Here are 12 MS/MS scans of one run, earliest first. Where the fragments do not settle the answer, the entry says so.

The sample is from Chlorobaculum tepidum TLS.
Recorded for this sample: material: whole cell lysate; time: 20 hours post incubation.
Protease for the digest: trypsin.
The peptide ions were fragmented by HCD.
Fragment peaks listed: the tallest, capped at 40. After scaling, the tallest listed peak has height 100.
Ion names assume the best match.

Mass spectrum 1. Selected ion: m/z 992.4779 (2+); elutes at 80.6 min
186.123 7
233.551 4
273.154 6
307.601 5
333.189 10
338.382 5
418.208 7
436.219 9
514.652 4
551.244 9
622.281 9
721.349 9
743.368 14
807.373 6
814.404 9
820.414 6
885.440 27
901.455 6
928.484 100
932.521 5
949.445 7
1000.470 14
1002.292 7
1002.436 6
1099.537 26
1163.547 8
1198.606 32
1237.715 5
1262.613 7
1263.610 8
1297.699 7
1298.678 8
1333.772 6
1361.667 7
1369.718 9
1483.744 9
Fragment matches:
- 273.154: b3
- 418.208: b4-H2O
- 436.219: b4
- 551.244: b5
- 622.281: b6
- 721.349: b7
- 743.368: y7-CH4SO
- 807.373: y7
- 814.404: y8-CH4SO
- 820.414: b8
- 885.440: y9-CH4SO
- 949.445: y9
- 1000.470: y10-CH4SO
- 1099.537: y11-CH4SO
- 1163.547: y11
- 1198.606: y12-CH4SO
- 1262.613: y12
- 1263.610: y12 isotope
- 1361.667: y13
- 1483.744: y15-CH4SO
Putative IDs: {"SGKYDAVVVDAAPTGETM[Oxidation]R at M+1": "good, 90%"}
Formula: C83H135N23O31S
Calculated mass: 1981.9415 Da
Share of listed intensity explained: 54%
Backbone bonds with an ion: 8 of 18
Protein's organism: Chlorobaculum tepidum
Precursor neutral mass: 1982.941 Da (M+1 peak)

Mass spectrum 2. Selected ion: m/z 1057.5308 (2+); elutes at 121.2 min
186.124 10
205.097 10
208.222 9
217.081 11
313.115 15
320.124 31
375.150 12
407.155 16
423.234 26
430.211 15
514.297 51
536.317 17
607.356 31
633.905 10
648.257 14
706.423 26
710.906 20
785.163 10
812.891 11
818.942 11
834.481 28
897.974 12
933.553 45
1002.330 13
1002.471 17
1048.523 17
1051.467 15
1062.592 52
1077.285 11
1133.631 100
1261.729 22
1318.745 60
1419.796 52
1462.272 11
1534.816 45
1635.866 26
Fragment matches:
- 186.124: internal GK
- 205.097: b2
- 217.081: internal TD
- 320.124: b3
- 375.150: internal DSAT
- 407.155: b4
- 423.234: y3
- 536.317: y4
- 607.356: y5
- 706.423: y6
- 834.481: y7
- 933.553: y8
- 1048.523: parent-NH3++
- 1051.467: b11
- 1062.592: y9
- 1133.631: y10
- 1261.729: y11
- 1318.745: y12
- 1419.796: y13
- 1534.816: y14
- 1635.866: y15
Putative IDs: {"FGDSATDTGKAEVQVALFTR at M+1": "firm, 99%"}
Formula: C92H145N25O32
Calculated mass: 2112.0487 Da
Share of listed intensity explained: 74%
Backbone bonds with an ion: 16 of 19
Protein's organism: Chlorobaculum tepidum
Precursor neutral mass: 2113.047 Da (M+1 peak)

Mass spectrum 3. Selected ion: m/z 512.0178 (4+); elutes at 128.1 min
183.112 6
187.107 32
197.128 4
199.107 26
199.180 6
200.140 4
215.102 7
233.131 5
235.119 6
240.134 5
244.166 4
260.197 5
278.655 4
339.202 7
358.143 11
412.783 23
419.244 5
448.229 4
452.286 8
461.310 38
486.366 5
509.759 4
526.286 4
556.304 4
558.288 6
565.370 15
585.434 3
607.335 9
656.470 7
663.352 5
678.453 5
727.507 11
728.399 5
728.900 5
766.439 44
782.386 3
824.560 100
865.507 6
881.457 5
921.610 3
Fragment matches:
- 187.107: a2
- 215.102: b2
- 278.655: y4++
- 419.244: y3
- 556.304: y4
- 607.335: y11++
- 728.399: y13++
- 728.900: y13++ isotope
- 766.439: y6
- 865.507: y7
Putative IDs: {"DVQVM[Oxidation]IEGPGHVPLHMIR at M+1": "good, 90%"}
Formula: C89H146N26O25S2
Calculated mass: 2043.0394 Da
Share of listed intensity explained: 26%
Backbone bonds with an ion: 7 of 17
Protein's organism: Chlorobaculum tepidum
Precursor neutral mass: 2044.042 Da (M+1 peak)

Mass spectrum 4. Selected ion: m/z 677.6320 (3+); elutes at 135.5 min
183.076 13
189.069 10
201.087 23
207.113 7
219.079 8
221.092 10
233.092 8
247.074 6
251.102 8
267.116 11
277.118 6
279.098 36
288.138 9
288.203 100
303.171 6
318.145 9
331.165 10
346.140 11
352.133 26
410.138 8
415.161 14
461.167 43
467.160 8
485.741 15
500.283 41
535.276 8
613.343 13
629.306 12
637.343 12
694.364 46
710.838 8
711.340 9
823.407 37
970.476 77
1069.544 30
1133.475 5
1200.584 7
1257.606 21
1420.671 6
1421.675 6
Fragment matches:
- 183.076: b2-H2O
- 189.069: internal GM
- 201.087: b2
- 219.079: internal DM-CO
- 221.092: internal YG
- 247.074: internal DM
- 251.102: internal YD-CO
- 277.118: internal FE
- 279.098: internal YD
- 288.138: internal GMV
- 288.203: y2
- 346.140: b3-H2O
- 352.133: internal MYG
- 410.138: internal YDM
- 461.167: b4-H2O
- 467.160: internal DMYG
- 485.741: y8++
- 500.283: y4
- 535.276: y9++
- 629.306: y11++
- 637.343: y5
- 694.364: y6
- 710.838: y12++
- 711.340: y12++ isotope
- 823.407: y7
- 970.476: y8
- 1069.544: y9
- 1200.584: y10
- 1257.606: y11
- 1420.671: y12
- 1421.675: y12 isotope
Putative IDs: {"EAYDMYGMVFEGHPDLR at M+1": "firm, 99%"}
Formula: C90H128N22O28S2
Calculated mass: 2028.8710 Da
Share of listed intensity explained: 89%
Backbone bonds with an ion: 11 of 16
Protein's organism: Chlorobaculum tepidum
Precursor neutral mass: 2029.874 Da (M+1 peak)

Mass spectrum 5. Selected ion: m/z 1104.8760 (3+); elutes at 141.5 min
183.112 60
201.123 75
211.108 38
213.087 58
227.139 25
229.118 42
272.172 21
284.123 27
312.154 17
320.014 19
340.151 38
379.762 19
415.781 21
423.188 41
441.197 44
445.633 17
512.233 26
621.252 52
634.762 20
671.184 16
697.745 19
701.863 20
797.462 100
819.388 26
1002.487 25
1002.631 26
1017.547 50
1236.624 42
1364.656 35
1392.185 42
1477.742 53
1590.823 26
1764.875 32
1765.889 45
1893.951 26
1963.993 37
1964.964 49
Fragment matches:
- 201.123: a2
- 211.108: b2-H2O
- 229.118: b2
- 272.172: y2
- 340.151: b3-H2O
- 441.197: b4-H2O
- 512.233: b5-H2O
- 621.252: internal PASSYD
- 797.462: y7
- 1017.547: y9
- 1364.656: y12
- 1477.742: y13
- 1590.823: y14
- 1764.875: y16
- 1765.889: y16 isotope
- 1963.993: y18
Putative IDs: {"EVETAPASSYDVVAQSSILESMGYPAQTKPR at M+1": "good, 85%"}
Formula: C143H227N37O51S
Calculated mass: 3310.6027 Da
Share of listed intensity explained: 54%
Backbone bonds with an ion: 9 of 30
Protein's organism: Chlorobaculum tepidum
Precursor neutral mass: 3311.606 Da (M+1 peak)

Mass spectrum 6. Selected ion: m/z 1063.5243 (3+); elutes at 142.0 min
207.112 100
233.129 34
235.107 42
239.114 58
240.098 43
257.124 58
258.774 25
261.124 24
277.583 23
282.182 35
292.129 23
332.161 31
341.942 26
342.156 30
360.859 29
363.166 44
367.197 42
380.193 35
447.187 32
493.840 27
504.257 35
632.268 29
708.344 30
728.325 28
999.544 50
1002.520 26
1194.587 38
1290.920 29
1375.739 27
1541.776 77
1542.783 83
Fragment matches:
- 207.112: a2
- 235.107: b2
- 282.182: internal PAL
- 332.161: internal PYA
- 342.156: internal GFH
- 363.166: b3
- 367.197: y3
- 447.187: internal PYAD
- 504.257: y4
- 632.268: internal PYADNA
- 708.344: y6
- 1194.587: y11
- 1541.776: y14
- 1542.783: y14 isotope
Putative IDs: {"AYQQPALPYADNALEPHISANTIGFHYGK at M+2": "tentative, 40%", "AYQQPALPYADN[Deamidated]ALEPHISANTIGFHYGK at M+1": "tentative, 40%", "AYQQ[Deamidated]PALPYADNALEPHISANTIGFHYGK at M+1": "speculative, 10%"}
Protein's organism: Chlorobaculum tepidum
Precursor neutral mass: 3187.551 Da (M+2 peak)

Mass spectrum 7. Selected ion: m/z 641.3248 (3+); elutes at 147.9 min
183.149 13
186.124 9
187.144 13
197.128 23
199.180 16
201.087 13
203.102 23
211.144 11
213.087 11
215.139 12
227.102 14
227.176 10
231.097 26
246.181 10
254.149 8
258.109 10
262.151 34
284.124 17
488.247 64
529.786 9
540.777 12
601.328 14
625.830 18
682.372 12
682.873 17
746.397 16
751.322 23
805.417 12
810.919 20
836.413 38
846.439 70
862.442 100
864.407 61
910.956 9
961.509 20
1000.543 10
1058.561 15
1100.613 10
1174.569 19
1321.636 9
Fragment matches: none made
Putative IDs: no peptide assigned
Precursor neutral mass: 1920.953 Da

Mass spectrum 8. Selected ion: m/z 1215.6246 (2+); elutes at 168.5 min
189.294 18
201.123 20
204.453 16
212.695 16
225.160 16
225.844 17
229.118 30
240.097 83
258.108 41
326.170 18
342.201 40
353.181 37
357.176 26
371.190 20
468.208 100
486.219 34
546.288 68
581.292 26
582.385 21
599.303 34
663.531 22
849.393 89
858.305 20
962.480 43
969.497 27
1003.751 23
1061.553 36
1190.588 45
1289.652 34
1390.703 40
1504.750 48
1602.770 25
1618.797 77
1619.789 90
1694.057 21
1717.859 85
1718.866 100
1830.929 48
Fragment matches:
- 201.123: internal TV
- 229.118: internal LD
- 240.097: b2-H2O
- 258.108: b2
- 342.201: internal LDI
- 353.181: b3-H2O
- 357.176: internal QLD
- 371.190: b3
- 468.208: b4-H2O
- 486.219: b4
- 546.288: y4
- 581.292: b5-H2O
- 599.303: b5
- 849.393: y7
- 962.480: y8
- 1061.553: y9
- 1190.588: y10
- 1289.652: y11
- 1390.703: y12
- 1504.750: y13
- 1618.797: y14
- 1619.789: y14 isotope
- 1717.859: y15
- 1718.866: y15 isotope
- 1830.929: y16
Putative IDs: {"EQLDIIVNNTVEVISTDELER at M+1": "firm, 99%"}
Formula: C103H173N27O40
Calculated mass: 2428.2333 Da
Share of listed intensity explained: 83%
Backbone bonds with an ion: 14 of 20
Protein's organism: Chlorobaculum tepidum
Precursor neutral mass: 2429.235 Da (M+1 peak)

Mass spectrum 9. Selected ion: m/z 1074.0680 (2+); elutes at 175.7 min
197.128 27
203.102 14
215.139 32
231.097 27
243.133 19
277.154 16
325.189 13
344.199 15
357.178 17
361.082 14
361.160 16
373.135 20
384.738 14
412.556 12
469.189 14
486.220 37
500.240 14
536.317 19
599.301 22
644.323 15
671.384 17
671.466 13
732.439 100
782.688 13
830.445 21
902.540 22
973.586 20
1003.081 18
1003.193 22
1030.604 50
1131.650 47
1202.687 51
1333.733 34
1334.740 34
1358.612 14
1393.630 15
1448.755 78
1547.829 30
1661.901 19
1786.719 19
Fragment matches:
- 197.128: internal PV
- 215.139: internal IT
- 243.133: internal EL
- 344.199: internal PVF
- 357.178: b3
- 373.135: internal DQE
- 469.189: b4-NH3
- 486.220: b4
- 536.317: y4
- 599.301: b5
- 732.439: y6
- 902.540: y8
- 973.586: y9
- 1030.604: y10
- 1131.650: y11
- 1202.687: y12
- 1333.733: y13
- 1334.740: y13 isotope
- 1448.755: y14
- 1547.829: y15
Putative IDs: {"LDQELVDMATGAGIPVFITR at M+1": "firm, 99%"}
Formula: C95H156N24O30S
Calculated mass: 2145.1140 Da
Share of listed intensity explained: 68%
Backbone bonds with an ion: 12 of 19
Protein's organism: Chlorobaculum tepidum
Precursor neutral mass: 2146.121 Da (M+1 peak)

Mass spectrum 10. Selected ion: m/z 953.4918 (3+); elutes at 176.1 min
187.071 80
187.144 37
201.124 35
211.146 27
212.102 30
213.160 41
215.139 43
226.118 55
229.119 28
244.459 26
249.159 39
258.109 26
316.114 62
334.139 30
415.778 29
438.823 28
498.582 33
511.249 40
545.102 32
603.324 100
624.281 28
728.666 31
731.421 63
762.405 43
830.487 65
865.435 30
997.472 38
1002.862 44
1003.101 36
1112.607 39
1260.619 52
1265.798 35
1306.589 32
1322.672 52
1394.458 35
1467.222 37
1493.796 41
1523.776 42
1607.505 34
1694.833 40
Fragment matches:
- 187.071: b2
- 316.114: b3
- 334.139: internal GFE
- 603.324: y5
- 731.421: y6
- 830.487: y7
- 1322.672: y11
Putative IDs: {"GEEIDKVFGFELGIDDYVVKPFSPR at M+2": "good, 90%"}
Formula: C133H198N30O40
Calculated mass: 2855.4382 Da
Share of listed intensity explained: 28%
Backbone bonds with an ion: 6 of 24
Protein's organism: Chlorobaculum tepidum
Precursor neutral mass: 2857.454 Da (M+2 peak)

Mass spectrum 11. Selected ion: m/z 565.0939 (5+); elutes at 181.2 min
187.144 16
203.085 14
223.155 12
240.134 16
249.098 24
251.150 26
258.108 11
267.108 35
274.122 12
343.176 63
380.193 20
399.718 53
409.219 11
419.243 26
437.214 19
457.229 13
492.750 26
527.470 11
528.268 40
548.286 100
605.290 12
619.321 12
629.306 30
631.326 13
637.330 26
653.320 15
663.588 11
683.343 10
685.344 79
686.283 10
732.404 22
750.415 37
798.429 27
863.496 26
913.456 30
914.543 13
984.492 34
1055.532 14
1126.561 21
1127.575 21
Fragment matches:
- 203.085: internal MA
- 223.155: internal HL-CO
- 249.098: internal EH-H2O
- 251.150: internal HL
- 258.108: internal AAD
- 267.108: internal EH
- 274.122: internal MAA
- 343.176: y5++
- 380.193: internal LEH
- 399.718: y6++
- 409.219: a4
- 419.243: y3
- 437.214: b4
- 457.229: y7++
- 492.750: y8++
- 528.268: y9++
- 548.286: y4
- 619.321: b6-H2O
- 629.306: y11++
- 637.330: b6
- 653.320: y17+++
- 685.344: y5
- 732.404: b7-H2O
- 750.415: b7
- 798.429: y6
- 863.496: b8
- 913.456: y7
- 984.492: y8
- 1055.532: y9
- 1126.561: y10
Putative IDs: {"GLEHLSLLKEDAEKMAAADLHELMR at M+1": "firm, 99%"}
Formula: C121H202N34O39S2
Calculated mass: 2819.4310 Da
Share of listed intensity explained: 87%
Backbone bonds with an ion: 13 of 24
Protein's organism: Chlorobaculum tepidum
Precursor neutral mass: 2820.433 Da (M+1 peak)

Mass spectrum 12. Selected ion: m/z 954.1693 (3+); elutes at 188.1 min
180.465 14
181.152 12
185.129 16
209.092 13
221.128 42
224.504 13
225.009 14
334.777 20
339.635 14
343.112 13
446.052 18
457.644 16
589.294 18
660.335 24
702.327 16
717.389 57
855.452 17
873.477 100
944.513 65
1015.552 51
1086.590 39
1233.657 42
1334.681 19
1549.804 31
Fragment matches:
- 185.129: internal IA
- 221.128: a2
- 589.294: b6-H2O
- 660.335: b7-H2O
- 717.389: y6
- 873.477: y8
- 944.513: y9
- 1015.552: y10
- 1086.590: y11
- 1233.657: y12
- 1549.804: y16
Putative IDs: {"TFSGTIAIFSTAIGGTTFAAAGVTEQLAR at M+1": "good, 90%"}
Formula: C128H203N33O41
Calculated mass: 2858.4814 Da
Share of listed intensity explained: 71%
Backbone bonds with an ion: 7 of 28
Protein's organism: Chlorobaculum tepidum
Precursor neutral mass: 2859.486 Da (M+1 peak)